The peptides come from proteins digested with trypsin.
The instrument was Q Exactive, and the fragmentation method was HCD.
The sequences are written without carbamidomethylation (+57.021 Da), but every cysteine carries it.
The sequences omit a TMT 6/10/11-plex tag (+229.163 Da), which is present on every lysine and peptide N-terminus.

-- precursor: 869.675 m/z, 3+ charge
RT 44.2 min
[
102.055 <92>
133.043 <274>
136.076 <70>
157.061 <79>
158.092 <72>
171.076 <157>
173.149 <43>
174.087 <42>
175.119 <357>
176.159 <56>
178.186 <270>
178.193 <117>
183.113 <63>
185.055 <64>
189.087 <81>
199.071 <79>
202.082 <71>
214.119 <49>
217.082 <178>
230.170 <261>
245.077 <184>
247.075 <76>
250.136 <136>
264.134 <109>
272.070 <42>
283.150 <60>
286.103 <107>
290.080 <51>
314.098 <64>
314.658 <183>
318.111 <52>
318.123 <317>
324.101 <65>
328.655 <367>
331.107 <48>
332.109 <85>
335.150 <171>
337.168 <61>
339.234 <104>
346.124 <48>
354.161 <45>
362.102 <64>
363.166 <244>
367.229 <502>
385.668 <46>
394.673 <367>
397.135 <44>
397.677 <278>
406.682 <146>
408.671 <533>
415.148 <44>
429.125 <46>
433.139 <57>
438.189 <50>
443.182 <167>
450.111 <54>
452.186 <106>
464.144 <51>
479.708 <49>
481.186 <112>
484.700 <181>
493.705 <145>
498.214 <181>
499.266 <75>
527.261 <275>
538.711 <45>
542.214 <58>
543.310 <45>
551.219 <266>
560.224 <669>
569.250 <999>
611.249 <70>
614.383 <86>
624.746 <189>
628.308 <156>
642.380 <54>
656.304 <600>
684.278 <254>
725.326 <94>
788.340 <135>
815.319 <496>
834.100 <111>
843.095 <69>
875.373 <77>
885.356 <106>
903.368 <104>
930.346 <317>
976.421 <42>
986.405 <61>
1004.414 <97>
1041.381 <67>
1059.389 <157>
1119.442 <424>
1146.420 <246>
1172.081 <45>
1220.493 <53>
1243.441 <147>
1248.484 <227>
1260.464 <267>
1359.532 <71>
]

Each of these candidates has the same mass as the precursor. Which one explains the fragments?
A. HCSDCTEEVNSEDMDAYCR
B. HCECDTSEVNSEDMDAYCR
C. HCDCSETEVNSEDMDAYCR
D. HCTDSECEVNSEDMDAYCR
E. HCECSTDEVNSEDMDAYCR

Best fit: E
b and y ions matched to peaks: 18 for A, 21 for B, 19 for C, 20 for D and 24 for E.

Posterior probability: 0.99
Explained peaks: 102.055 -> immonium E | 133.043 -> immonium C(cam) | 136.076 -> immonium Y | 158.092 -> y1-NH3 | 171.076 -> internal ST-H2O | 174.087 -> internal NS-CO | 175.119 -> y1 | 189.087 -> internal ST | 199.071 -> internal TD-H2O | 202.082 -> internal NS | 214.119 -> internal VN | 217.082 -> internal TD | 230.170 -> intact tag | 245.077 -> internal DE | 247.075 -> internal DM | 264.134 -> b2^2 | 272.070 -> internal CE-H2O | 290.080 -> internal CE | 314.098 -> internal SED-H2O | 318.111 -> internal MDA | 318.123 -> y2-NH3 | 324.101 -> internal YC | 328.655 -> b3^2 | 332.109 -> internal SED | 335.150 -> y2 | 339.234 -> a1 | 346.124 -> internal TDE | 362.102 -> internal DMD | 367.229 -> b1 | 408.671 -> b4^2 | 433.139 -> internal DMDA | 443.182 -> b5-H2O^2 | 450.111 -> internal CEC | 452.186 -> b5^2 | 464.144 -> internal CSTD | 481.186 -> y3-NH3 | 493.705 -> b6-H2O^2 | 498.214 -> y3 | 499.266 -> a2 | 527.261 -> b2 | 551.219 -> b7-H2O^2 | 560.224 -> b7^2 | 569.250 -> y4 | 624.746 -> b8^2 | 628.308 -> a3 | 656.304 -> b3 | 684.278 -> y5 | 815.319 -> y6 | 875.373 -> a5 | 885.356 -> b5-H2O | 903.368 -> b5 | 930.346 -> y7 | 976.421 -> a6 | 986.405 -> b6-H2O | 1004.414 -> b6 | 1041.381 -> y8-H2O | 1059.389 -> y8 | 1119.442 -> b7 | 1146.420 -> y9 | 1220.493 -> a8 | 1243.441 -> y10-NH3 | 1248.484 -> b8 | 1260.464 -> y10 | 1359.532 -> y11